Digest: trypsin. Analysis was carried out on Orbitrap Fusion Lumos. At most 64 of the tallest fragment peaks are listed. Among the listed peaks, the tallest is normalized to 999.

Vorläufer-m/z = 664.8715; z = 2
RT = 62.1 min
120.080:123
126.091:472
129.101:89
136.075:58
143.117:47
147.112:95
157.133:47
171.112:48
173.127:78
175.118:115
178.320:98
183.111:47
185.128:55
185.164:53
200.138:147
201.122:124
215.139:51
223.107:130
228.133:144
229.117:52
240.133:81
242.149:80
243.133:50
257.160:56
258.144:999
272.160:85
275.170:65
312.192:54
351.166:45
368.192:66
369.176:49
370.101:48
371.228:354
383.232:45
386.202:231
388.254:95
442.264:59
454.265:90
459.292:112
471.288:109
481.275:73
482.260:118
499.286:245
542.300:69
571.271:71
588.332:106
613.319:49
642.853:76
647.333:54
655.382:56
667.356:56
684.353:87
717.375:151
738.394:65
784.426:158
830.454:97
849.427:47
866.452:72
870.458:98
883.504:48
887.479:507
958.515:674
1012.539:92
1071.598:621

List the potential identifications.
EKIQRWLAER [probable]

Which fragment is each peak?
157.133 = int(LA-CO) | 175.118 = y1 | 185.128 = int(LA) | 240.133 = b2-H2O | 242.149 = int(IQ) | 258.144 = b2 | 371.228 = b3 | 471.288 = a4 | 481.275 = b4-H2O | 482.260 = b4-NH3 | 499.286 = b4 | 655.382 = b5 | 830.454 = y6 | 958.515 = y7 | 1071.598 = y8

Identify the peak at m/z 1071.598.
m/z 1071.598 is identified as y8, representing the last 8 residues (IQRWLAER), charge 1+.

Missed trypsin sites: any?
2, on the C-terminal side of K2 and R5.